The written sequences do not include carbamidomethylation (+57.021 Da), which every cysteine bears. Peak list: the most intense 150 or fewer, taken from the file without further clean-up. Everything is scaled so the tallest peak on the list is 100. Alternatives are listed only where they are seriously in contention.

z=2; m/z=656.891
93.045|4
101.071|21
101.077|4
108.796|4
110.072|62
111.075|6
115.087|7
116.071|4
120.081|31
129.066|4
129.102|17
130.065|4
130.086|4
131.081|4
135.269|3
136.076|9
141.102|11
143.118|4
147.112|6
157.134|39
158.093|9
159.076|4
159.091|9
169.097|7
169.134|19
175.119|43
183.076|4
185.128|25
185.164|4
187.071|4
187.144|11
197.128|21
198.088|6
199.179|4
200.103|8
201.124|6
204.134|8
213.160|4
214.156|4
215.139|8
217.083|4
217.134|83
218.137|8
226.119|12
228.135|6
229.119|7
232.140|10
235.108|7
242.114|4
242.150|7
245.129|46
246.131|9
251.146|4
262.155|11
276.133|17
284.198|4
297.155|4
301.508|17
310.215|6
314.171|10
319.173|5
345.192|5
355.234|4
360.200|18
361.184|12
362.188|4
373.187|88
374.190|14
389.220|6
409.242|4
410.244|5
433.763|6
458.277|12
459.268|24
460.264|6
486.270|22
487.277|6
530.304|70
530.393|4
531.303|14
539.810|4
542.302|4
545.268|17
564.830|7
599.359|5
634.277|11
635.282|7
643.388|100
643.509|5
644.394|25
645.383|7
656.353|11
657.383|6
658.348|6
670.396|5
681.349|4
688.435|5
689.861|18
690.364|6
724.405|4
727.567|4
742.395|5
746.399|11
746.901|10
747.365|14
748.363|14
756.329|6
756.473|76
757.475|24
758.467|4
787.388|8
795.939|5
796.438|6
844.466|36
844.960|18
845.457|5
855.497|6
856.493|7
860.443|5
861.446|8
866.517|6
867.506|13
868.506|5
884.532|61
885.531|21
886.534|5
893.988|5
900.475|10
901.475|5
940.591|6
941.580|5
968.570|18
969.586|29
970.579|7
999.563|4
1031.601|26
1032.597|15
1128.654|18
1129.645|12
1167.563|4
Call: LAPFQILAVQGR
Conf.: almost certain
Modifications: none
Calculated monoisotopic mass: 1311.7663 Da
Intensity explained: 46%
From protein: Polynucleotide kinase-phosphatase (OGH68_28850, A0ABY6IDL2)
Residues: 694-705
Protein's organism: Streptomyces peucetius
Order not shown by the fragments: L1-A2
Annotation: y1 = 175.119, y2 = 232.140, y3 = 360.200, y4 = 459.268, y5 = 530.304, y6 = 643.388, y7 = 756.473, y8 = 884.532, y9 = 1031.601, y10 = 1128.654, y10(2+) = 564.830, b2 = 185.128, b6 = 670.396, y1-NH3 = 158.093, y8-NH3 = 867.506, a2 = 157.134, internal-LAV = 284.198, internal-QIL = 355.234, internal-PFQ = 373.187, internal-FQI = 389.220, internal-PFQI = 486.270, internal-PFQIL = 599.359, imm Q = 101.071, imm F = 120.081, internal-PFQ+i = 374.190, internal-PFQI+i = 487.277, y5+i = 531.303, y6+i = 644.394, y7+i = 757.475, y8-NH3+i = 868.506, y8+i = 885.531, y8+2i = 886.534, y9+i = 1032.597
Probably mixed in: TLLREELLHLIGTDADR [z=3] - b2 = 215.139, y3 = 361.184, y6 = 634.277, y7 = 747.365, b7 = 855.497, y8 = 860.443

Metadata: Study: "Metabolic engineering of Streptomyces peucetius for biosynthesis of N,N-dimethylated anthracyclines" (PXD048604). Sample from Streptomyces peucetius subsp. caesius. Proteins were digested with trypsin. MS2 spectra: HCD, acquired on Q Exactive HF.